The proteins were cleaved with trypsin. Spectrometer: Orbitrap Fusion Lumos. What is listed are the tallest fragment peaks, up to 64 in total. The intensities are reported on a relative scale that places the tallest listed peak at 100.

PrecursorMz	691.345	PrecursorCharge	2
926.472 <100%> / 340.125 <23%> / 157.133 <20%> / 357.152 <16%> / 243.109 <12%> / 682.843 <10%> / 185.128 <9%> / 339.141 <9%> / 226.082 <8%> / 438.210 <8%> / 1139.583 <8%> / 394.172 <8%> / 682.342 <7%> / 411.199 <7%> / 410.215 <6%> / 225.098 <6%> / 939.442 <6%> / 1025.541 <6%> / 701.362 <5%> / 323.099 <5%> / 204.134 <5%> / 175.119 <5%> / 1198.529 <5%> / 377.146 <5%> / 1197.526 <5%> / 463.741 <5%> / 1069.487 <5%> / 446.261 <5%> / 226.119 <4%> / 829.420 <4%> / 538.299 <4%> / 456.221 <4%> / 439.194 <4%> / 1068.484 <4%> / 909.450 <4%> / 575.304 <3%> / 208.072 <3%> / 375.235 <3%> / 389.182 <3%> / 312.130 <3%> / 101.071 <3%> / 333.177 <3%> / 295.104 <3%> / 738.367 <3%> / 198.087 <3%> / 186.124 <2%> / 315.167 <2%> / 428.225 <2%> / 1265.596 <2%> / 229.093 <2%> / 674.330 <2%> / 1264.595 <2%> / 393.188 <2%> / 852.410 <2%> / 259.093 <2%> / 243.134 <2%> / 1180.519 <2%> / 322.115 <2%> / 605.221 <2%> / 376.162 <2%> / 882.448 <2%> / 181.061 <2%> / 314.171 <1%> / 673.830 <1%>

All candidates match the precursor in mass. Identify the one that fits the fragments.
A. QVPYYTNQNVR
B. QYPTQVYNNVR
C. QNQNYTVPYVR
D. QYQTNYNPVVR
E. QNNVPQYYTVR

Answer: E

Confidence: near certain
Fragment assignments: [(101.071, "a1+"), (175.119, "y1+"), (225.098, "b2-H2O+"), (226.082, "b2-NH3+"), (226.119, "internal-PQ"), (229.093, "internal-NN"), (243.109, "b2+"), (339.141, "b3-H2O+"), (340.125, "b3-NH3+"), (357.152, "b3+"), (375.235, "y3+"), (389.182, "internal-PQY"), (428.225, "a4+"), (438.210, "b4-H2O+"), (439.194, "b4-NH3+"), (456.221, "b4+"), (463.741, "y7++"), (538.299, "y4+"), (682.342, "precursor-H2O++"), (682.843, "precursor-H2O++ isotope"), (701.362, "y5+"), (829.420, "y6+"), (909.450, "y7-NH3+"), (926.472, "y7+"), (1025.541, "y8+"), (1139.583, "y9+")]
Further peaks fit a co-eluting peptide: ALEESNYELEGK (2+, m/z 691.33): b2+ 185.128, y2+ 204.134, b3+ 314.171, y3+ 333.177, y4+ 446.261, y5+ 575.304, y6+ 738.367, y7+ 852.410, y8+ 939.442, y9+ 1068.484, y10+ 1197.526